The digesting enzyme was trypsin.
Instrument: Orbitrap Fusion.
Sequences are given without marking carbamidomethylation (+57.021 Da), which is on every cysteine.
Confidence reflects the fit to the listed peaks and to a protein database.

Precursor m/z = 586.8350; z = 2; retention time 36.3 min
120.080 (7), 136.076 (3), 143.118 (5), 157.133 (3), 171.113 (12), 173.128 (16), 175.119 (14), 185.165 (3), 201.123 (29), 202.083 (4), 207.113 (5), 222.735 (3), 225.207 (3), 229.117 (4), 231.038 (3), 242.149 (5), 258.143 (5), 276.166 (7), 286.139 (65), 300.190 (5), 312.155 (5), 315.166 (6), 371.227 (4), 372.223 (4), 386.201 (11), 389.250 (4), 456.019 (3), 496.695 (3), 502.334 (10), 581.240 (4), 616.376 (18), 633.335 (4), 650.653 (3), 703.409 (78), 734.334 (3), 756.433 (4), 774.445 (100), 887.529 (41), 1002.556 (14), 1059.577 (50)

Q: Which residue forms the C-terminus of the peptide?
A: R (arginine).

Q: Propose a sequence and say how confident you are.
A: LGDLASNIITR
Assignment confidence: near certain, 99%

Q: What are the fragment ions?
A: 143.12 = a2, 171.11 = b2, 175.12 = y1, 201.12 = int DL-CO, 202.08 = int SN, 229.12 = int DL, 258.14 = a3, 276.17 = y2, 286.14 = b3, 315.17 = int SNI, 372.22 = y3-NH3, 386.20 = int LASN, 389.25 = y3, 502.33 = y4, 616.38 = y5, 703.41 = y6, 756.43 = y7-H2O, 774.45 = y7, 887.53 = y8, 1002.56 = y9, 1059.58 = y10

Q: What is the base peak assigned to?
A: Assignment for m/z 774.445: y7, i.e. the last 7 residues (ASNIITR), charge 1+.